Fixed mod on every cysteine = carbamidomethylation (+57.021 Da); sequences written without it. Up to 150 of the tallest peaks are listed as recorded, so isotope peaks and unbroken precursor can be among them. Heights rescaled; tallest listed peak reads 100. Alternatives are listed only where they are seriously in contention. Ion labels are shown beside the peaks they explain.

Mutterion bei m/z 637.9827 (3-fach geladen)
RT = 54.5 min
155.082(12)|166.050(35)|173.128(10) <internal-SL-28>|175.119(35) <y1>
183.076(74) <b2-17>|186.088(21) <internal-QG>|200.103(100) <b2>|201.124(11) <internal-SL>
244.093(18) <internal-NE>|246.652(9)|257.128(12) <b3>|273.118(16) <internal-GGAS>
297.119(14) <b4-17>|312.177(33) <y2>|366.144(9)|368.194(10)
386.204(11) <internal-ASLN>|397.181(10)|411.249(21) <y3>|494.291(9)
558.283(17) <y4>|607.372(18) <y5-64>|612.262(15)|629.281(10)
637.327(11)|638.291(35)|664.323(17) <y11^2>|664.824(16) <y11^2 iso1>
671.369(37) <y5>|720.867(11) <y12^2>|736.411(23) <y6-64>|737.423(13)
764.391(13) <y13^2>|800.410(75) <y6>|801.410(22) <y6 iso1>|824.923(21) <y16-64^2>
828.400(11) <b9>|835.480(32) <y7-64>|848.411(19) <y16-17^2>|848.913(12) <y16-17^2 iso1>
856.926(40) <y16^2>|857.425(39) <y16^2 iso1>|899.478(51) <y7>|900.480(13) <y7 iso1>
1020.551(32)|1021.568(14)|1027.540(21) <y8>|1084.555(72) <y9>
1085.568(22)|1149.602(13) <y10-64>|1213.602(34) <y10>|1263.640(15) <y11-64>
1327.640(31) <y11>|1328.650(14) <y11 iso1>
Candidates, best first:
1. AQGGASLNEGQVELM[+15.9949]VHR (99%)
Error: -0.3 ppm | Explained intensity: 81% | Bond coverage: 15 of 17 | Source protein: Alpha-mannosidase (RvY_13849, A0A1D1VT93) | Residues: 804-821 | Taxon: Ramazzottius varieornatus | Precursor neutral mass: 1910.926 Da

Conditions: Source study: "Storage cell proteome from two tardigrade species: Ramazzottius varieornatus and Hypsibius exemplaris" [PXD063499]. Organisms in this study: Ramazzottius varieornatus and Hypsibius exemplaris. Sample details: material: storage cells; treatment: starved 48 h. The peptides result from digestion with trypsin. Acquired on Orbitrap Exploris 480 with HCD.